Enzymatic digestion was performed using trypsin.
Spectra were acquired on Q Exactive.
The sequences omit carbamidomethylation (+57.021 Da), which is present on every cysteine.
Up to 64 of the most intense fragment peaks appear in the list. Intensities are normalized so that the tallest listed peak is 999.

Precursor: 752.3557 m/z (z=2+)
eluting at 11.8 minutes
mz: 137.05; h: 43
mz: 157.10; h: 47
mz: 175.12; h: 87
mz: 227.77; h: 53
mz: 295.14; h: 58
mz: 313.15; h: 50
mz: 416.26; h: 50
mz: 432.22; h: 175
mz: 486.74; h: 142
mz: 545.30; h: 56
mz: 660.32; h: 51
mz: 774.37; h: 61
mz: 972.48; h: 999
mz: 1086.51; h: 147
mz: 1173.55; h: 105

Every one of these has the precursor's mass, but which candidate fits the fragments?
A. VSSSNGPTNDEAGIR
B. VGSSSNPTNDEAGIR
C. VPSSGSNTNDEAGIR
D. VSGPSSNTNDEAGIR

The answer is B, VGSSSNPTNDEAGIR. Number of matched b and y ions: 7 for A, 10 for B, 5 for C and 5 for D.

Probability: 0.99
Fragment annotation: 157.10 b2, 175.12 y1, 313.15 b4-H2O, 416.26 y4, 486.74 y9 2+, 545.30 y5, 660.32 y6, 774.37 y7, 972.48 y9, 1086.51 y10, 1173.55 y11